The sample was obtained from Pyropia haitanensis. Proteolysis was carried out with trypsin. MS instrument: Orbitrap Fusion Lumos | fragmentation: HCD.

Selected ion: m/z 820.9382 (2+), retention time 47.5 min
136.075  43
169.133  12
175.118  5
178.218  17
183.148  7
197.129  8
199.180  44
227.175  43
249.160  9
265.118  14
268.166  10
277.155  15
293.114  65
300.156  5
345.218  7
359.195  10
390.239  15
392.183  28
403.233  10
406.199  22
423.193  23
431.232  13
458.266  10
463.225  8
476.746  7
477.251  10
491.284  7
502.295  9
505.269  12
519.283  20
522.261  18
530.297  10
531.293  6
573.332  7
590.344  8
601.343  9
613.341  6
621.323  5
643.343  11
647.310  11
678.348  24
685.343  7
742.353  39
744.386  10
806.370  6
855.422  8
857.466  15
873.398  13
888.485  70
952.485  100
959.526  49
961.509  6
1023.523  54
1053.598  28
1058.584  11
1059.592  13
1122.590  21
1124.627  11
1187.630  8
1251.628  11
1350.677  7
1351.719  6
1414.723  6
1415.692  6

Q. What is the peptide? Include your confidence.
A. LLYEVAPIGYVM[Oxidation]EK (confidence 99%)

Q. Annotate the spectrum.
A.
  136.08 immonium Y
  199.18 a2
  227.18 b2
  268.17 int VAP
  300.16 int EVA
  359.20 y3-CH4SO
  390.24 b3
  392.18 int YEV
  406.20 int LYE
  423.19 y3
  431.23 int PIGY
  458.27 y4-CH4SO
  476.75 y8++
  505.27 int LYEV
  519.28 b4
  522.26 y4
  530.30 int PIGYV
  621.32 y5-CH4SO
  678.35 y6-CH4SO
  742.35 y6
  888.49 y8-CH4SO
  952.49 y8
  959.53 y9-CH4SO
  1023.52 y9
  1122.59 y10
  1187.63 y11-CH4SO
  1251.63 y11

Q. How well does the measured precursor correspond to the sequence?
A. theoretical_mz=820.9338; error=+5.3 ppm.

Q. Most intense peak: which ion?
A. m/z 952.485 = y8; the last 8 residues (PIGYVMEK), charge 1+.